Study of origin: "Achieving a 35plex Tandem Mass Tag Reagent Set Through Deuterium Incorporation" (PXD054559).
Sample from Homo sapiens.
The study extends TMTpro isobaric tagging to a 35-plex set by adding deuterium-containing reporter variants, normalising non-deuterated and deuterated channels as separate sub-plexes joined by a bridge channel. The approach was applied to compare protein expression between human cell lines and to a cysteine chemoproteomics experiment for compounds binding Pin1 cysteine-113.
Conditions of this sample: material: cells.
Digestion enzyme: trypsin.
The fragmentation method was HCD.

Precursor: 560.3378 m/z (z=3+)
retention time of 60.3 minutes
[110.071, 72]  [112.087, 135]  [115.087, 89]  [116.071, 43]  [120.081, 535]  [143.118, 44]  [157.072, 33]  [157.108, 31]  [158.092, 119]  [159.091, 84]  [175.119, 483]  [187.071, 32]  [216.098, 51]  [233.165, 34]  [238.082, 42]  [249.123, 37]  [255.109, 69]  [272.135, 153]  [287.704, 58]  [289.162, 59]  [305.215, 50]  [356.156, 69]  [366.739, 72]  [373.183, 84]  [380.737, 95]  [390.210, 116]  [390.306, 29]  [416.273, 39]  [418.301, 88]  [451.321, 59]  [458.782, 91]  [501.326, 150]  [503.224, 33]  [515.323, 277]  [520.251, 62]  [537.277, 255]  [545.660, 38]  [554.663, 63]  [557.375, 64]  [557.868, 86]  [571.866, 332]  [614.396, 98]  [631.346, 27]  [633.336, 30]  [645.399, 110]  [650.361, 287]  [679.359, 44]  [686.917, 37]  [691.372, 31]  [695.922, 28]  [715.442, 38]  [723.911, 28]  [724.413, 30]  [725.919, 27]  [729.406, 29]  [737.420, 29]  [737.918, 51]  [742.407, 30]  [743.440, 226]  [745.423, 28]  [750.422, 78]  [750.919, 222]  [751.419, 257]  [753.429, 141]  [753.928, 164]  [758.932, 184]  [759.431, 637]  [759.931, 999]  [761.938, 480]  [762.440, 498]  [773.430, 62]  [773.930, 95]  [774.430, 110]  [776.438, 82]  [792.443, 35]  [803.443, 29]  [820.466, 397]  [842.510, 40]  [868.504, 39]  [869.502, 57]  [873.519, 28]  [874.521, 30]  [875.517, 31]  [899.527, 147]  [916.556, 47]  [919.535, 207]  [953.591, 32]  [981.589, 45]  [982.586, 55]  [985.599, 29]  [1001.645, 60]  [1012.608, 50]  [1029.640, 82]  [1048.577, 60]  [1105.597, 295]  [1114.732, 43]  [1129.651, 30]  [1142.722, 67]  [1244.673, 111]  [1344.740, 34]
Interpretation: (tmtpro)-LRGEVGLLFTNR, very high, 99%
Modifications: a TMTpro tag on the N-terminus | Theoretical neutral mass: 1677.9851 Da | Error: +3.9 ppm | Bonds covered: 11 of 11 | Source protein: mRNA turnover protein 4 homolog (MRTO4, Q9UKD2) | Position in protein: 96-107 | Taxon: Homo sapiens
Peak annotations:
y1: 175.119
y2: 289.162
y3: 390.210
y4: 537.277
y5: 650.361
y7: 820.466
y8: 919.535
y9: 1048.577
y10: 1105.597
y11++: 631.346
b1: 418.301
b2++: 287.704
b4++: 380.737
b6: 916.556
b6++: 458.782
b7: 1029.640
b7++: 515.323
b8: 1142.722
b8++: 571.866
b9++: 645.399
b10++: 695.922
y1-H2O: 157.108
y1-NH3: 158.092
y2-NH3: 272.135
y3-NH3: 373.183
y4-NH3: 520.251
y5-NH3: 633.336
y7-NH3: 803.443
y11-NH3: 1244.673
b2-NH3: 557.375
b3-NH3: 614.396
b4-NH3: 743.440
b5-NH3: 842.510
b6-NH3: 899.527
b7-NH3: 1012.608
b10-H2O++: 686.917
a1: 390.306
a7: 1001.645
a8: 1114.732
p-NH3+++: 554.663
internal-GE: 187.071
internal-TN: 216.098
internal-FT: 249.123
imm(R-NH3): 112.087
imm(F): 120.081
cleaved tag: 305.215